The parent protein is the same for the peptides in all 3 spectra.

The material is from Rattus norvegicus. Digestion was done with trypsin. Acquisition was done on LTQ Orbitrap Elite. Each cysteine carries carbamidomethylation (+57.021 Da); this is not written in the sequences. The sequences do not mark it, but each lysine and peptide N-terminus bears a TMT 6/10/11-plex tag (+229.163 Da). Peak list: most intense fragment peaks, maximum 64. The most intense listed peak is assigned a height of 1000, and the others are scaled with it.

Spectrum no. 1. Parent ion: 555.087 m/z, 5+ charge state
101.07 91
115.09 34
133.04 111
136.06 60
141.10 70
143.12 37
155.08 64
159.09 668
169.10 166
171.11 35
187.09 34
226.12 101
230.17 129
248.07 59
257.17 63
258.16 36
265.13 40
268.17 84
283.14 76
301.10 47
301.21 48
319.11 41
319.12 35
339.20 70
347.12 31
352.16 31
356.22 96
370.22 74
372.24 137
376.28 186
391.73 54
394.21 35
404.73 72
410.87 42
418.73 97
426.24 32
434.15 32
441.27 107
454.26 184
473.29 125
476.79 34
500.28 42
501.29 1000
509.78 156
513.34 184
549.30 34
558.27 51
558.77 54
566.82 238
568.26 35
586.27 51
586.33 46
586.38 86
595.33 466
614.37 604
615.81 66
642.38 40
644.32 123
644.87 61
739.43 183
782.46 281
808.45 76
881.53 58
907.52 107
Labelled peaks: 376.28 [y1 +K]; 513.34 [y2 +H]; 257.17 [y2 2+]; 642.38 [y3 +E]; 739.43 [y4 +P]; 370.22 [y4 2+]; 615.81 [y8 2+]; 410.87 [y8 3+]; 644.32 [y9 2+ +G]; 301.21 [b1 +A]; 372.24 [b2 +A]; 501.29 [b3 +E]; 614.37 [b4 +I]; 782.46 [b6 +PA]; 881.53 [b7 +V]; 808.45 [y5-H3PO4]; 404.73 [y5-H3PO4 2+]; 907.52 [y6-H3PO4]; 454.26 [y6-H3PO4 2+]; 558.27 [y7-H2O 2+]; 558.77 [y7-NH3 2+]; 566.82 [y8-H3PO4 2+]; 595.33 [y9-H3PO4 2+]; 644.87 [y10-H3PO4 2+]; 473.29 [a3]; 586.38 [a4]; 141.10 [int PA-CO]; 143.12 [int AV-CO]; 155.08 [int GP]; 169.10 [int PA]; 171.11 [int AV]; 226.12 [int PQ]; 248.07 [int SC]; 268.17 [int PAV]; 283.14 [int GPQ]; 301.10 [int ASC-H2O]; 319.11 [int ASC]; 319.12 [int CW-CO]; 339.20 [int PAVA]; 347.12 [int CW]; 426.24 [int PAVAS]; 434.15 [int SCW]; 586.27 [int PAVASC]; 101.07 [immonium Q]; 133.04 [immonium C(cam)]; 159.09 [immonium W]; 230.17 [tag ion]
Candidate sequences:
1. AAEIPAVASCWVGPQVS(ph)PEHK (99%)

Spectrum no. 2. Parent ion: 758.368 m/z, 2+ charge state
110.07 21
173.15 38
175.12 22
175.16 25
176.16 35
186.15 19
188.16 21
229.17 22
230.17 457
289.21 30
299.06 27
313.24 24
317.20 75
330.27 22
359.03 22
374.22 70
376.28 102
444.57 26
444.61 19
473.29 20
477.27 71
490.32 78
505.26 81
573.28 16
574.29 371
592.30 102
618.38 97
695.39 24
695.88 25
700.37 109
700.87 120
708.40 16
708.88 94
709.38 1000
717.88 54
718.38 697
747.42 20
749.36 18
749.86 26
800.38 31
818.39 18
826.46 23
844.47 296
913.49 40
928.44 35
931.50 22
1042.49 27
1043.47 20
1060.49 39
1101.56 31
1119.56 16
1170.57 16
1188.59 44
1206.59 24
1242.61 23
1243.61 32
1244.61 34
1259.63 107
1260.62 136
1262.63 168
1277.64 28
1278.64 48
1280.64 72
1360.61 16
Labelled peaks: 376.28 [y1 +K]; 490.32 [y2 +N]; 618.38 [y3 +Q]; 747.42 [y4 +E]; 844.47 [y5 +P]; 317.20 [b1 +S]; 374.22 [b2 +G]; 505.26 [b3 +M]; 473.29 [y2-NH3]; 826.46 [y5-H2O]; 913.49 [y6-H3PO4]; 1101.56 [y8-H3PO4]; 574.29 [b4-H3PO4]; 800.38 [b6-H3PO4]; 928.44 [b7-H3PO4]; 1042.49 [b8-H3PO4]; 289.21 [a1]; 477.27 [a3]; 709.38 [precursor-H3PO4 2+]; 749.36 [precursor-H2O 2+]; 749.86 [precursor-NH3 2+]; 230.17 [tag ion]
Candidate sequences:
1. SGMS(ph)PEQNK (99%)

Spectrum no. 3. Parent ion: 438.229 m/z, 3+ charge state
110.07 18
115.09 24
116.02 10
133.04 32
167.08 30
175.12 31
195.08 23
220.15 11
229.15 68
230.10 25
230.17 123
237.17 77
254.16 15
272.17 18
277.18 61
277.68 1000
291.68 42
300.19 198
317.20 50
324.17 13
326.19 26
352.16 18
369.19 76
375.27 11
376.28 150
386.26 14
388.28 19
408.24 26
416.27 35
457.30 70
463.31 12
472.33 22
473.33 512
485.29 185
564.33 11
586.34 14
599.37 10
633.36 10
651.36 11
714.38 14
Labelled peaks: 376.28 [y1 +K]; 473.33 [y2 +P]; 237.17 [y2 2+]; 633.36 [y3 +C]; 317.20 [b1 +S]; 416.27 [b2 +V]; 485.29 [b3-H3PO4]; 388.28 [a2]; 133.04 [immonium C(cam)]; 230.17 [tag ion]
Candidate sequences:
1. SVS(ph)PCPK (99%)

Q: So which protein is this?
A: Serine/arginine repetitive matrix 2 (Srrm2, A0A8I6A2Y2).